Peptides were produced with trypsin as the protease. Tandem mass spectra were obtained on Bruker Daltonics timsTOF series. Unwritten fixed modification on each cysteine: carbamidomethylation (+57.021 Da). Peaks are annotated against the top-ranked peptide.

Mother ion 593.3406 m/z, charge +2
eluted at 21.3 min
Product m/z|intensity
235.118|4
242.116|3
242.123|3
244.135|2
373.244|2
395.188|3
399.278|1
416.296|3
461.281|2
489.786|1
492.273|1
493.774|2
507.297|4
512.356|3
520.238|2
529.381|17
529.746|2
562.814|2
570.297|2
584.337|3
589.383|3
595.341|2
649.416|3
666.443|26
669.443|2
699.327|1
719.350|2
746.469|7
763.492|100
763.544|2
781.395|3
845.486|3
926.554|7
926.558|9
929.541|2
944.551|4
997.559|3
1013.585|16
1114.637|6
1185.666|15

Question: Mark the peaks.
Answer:
ion	m/z
y3	416.296
y4	529.381
y5	666.443
y6	763.492
y7	926.558
y8	1013.585
y8^2	507.297
y9	1114.637
b5	520.238
y4-17	512.356
y5-17	649.416
y6-17	746.469
b3-18	242.116
p-18^2	584.337
p	1185.666
internal PH	235.118
internal PHLLK	589.383

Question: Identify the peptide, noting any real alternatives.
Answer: ATSYPHLLKR - confident, 99%

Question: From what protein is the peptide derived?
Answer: ATP phosphoribosyltransferase (hisG, Q8X8T4, Escherichia coli), residues 128 to 137; number of other genes with the same peptide: 1.

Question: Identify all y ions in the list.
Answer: y3, y4, y5, y6, y7, y8 and y9.

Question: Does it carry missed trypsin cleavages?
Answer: n = 1; after K9.

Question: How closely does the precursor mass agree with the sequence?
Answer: m/z (calc) = 593.3406; error = 0.0 ppm.